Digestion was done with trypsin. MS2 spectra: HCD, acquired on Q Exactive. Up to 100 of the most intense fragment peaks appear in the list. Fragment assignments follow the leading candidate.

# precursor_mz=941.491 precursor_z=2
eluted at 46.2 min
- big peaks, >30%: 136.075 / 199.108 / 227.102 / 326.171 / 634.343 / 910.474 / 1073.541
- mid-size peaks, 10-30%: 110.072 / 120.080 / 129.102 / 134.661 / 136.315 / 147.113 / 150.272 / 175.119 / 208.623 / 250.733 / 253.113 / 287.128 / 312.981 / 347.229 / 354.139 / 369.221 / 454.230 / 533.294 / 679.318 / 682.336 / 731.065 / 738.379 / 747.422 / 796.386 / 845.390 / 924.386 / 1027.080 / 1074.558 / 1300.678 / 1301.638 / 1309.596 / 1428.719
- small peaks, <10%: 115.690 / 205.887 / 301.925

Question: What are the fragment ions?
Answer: 227.102: b2; 199.108: a2; 1073.541: y9; 634.343: y6; 910.474: y8; 326.171: b3; 136.075: imm Y; 747.422: y7; 533.294: y5; 129.102: y1-H2O; 1300.678: y11; 1428.719: y12; 454.230: b4; 147.113: y1; 347.229: y3

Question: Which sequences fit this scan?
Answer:
  PEVQQNIYYITGESLK (0.90)

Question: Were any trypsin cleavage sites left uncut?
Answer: No, none.

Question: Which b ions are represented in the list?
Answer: b2, b3 and b4.

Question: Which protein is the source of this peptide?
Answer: Histidine kinase/HSP90-like ATPase domain-containing protein (BJF96_g10073, A0AA44W839), residues 459 to 474 (other genes whose proteins hold it: 1).

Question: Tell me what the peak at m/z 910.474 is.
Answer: Peak m/z 910.474 -> y8: the last 8 residues (YITGESLK), charge 1+.